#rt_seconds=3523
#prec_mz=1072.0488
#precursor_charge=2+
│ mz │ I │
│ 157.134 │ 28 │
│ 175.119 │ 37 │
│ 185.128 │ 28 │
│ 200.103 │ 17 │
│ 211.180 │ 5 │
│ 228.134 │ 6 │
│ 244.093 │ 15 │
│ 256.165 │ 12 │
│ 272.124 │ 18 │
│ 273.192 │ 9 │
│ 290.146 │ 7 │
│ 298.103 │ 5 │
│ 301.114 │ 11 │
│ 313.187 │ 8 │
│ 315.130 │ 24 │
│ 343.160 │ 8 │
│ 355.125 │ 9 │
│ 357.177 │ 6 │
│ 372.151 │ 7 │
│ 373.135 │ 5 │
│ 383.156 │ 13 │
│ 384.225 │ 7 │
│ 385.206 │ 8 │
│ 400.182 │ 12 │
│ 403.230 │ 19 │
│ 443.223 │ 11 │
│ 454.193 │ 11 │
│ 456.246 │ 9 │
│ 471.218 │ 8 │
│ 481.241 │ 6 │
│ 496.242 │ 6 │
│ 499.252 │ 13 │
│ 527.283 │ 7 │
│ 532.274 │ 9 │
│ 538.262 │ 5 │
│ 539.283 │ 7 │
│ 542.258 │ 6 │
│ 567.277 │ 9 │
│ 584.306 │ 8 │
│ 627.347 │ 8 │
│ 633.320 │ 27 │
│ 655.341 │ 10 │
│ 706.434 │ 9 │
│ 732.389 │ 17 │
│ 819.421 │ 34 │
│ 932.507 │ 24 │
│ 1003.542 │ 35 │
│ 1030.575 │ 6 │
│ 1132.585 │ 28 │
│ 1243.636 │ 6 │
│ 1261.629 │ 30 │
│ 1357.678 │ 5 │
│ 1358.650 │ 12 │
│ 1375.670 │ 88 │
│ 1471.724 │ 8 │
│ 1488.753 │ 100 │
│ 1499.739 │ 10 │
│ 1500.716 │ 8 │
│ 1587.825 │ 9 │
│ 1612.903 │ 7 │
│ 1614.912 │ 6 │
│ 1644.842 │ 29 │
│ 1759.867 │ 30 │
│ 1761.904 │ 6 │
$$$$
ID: ALAQDGVINEEALSVTELDR
ID confidence: confident
PTMs: none
Formula: C90H151N25O35
Explained intensity: 82%
Cleavages seen: 18 of 19
Source protein: Programmed cell death 6-interacting protein (PDCD6IP, Q8WUM4)
Organism: Homo sapiens
Precursor neutral mass: 2142.083 Da
Fragment annotation:
| m/z | ion |
|---|---|
| 157.134 | a(2)+ |
| 175.119 | y(1)+ |
| 185.128 | b(2)+ |
| 200.103 | int. AQ |
| 228.134 | int. IN |
| 244.093 | int. QD |
| 256.165 | b(3)+ |
| 272.124 | int. DGV |
| 290.146 | y(2)+ |
| 301.114 | int. QDG |
| 313.187 | int. LAQ |
| 315.130 | int. AQD |
| 355.125 | int. NEE-H2O |
| 357.177 | int. INE |
| 372.151 | int. AQDG |
| 373.135 | int. NEE |
| 384.225 | b(4)+ |
| 385.206 | int. DGVI |
| 400.182 | int. QDGV |
| 403.230 | y(3)+ |
| 456.246 | int. VINE |
| 481.241 | b(5)-H2O+ |
| 499.252 | b(5)+ |
| 532.274 | y(4)+ |
| 538.262 | b(6)-H2O+ |
| 627.347 | a(7)+ |
| 633.320 | y(5)+ |
| 655.341 | b(7)+ |
| 732.389 | y(6)+ |
| 819.421 | y(7)+ |
| 932.507 | y(8)+ |
| 1003.542 | y(9)+ |
| 1132.585 | y(10)+ |
| 1261.629 | y(11)+ |
| 1358.650 | y(12)-NH3+ |
| 1375.670 | y(12)+ |
| 1471.724 | y(13)-NH3+ |
| 1488.753 | y(13)+ |
| 1587.825 | y(14)+ |
| 1644.842 | y(15)+ |
| 1759.867 | y(16)+ |

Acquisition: Origin (species): Homo sapiens. Sample conditions: clinical group: histologically normal; time: adult; material: monocytes; extract: basic reversed-phase peptide fractionation; method: basic reversed-phase fractionation, LTQ Orbitrap Elite; fraction: 18. Ions fragmented via HCD.